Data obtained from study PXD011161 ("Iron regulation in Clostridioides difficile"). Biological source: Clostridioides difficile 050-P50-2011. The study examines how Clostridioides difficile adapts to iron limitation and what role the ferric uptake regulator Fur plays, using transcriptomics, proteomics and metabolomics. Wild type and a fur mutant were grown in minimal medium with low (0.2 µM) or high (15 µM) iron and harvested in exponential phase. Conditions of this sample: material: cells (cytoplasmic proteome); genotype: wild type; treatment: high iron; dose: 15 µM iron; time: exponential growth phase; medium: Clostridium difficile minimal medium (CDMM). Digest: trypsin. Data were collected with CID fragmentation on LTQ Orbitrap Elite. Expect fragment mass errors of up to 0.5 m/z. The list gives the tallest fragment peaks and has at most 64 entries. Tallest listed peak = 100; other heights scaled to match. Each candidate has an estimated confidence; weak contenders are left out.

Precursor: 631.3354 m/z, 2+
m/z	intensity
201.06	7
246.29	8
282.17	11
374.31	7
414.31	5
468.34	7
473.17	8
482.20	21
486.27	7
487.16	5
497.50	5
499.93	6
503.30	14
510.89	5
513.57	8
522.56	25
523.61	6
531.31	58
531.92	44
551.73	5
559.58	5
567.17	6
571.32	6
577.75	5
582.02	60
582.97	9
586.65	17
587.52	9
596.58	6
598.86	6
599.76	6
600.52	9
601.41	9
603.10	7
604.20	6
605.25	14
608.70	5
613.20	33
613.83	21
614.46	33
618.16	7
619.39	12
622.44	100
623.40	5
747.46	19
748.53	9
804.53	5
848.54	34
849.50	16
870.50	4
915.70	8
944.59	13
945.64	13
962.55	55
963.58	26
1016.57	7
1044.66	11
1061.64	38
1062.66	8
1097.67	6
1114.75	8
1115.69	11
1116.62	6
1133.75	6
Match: VTVNTDEEKVK
Confidence in the match: 0.99
Matched intensity: 59% | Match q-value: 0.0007 | Observed mass: 1260.656 Da | Order not fixed by the main ion series: D6-E7
Peaks accounted for: 246.29 [y2], 374.31 [y3], 503.30 [y4], 747.46 [y6], 848.54 [y7], 962.55 [y8], 1061.64 [y9], 531.31 [y9^2], 582.02 [y10^2], 201.06 [b2], 414.31 [b4], 1016.57 [b9], 1115.69 [b10], 486.27 [y4-NH3], 944.59 [y8-H2O], 1044.66 [y9-NH3], 522.56 [y9-H2O^2], 282.17 [b3-H2O], 870.50 [b8-H2O], 1097.67 [b10-H2O], 622.44 [precursor-H2O^2], 748.53 [y6+i], 849.50 [y7+i], 963.58 [y8+i], 1062.66 [y9+i], 1116.62 [b10+i]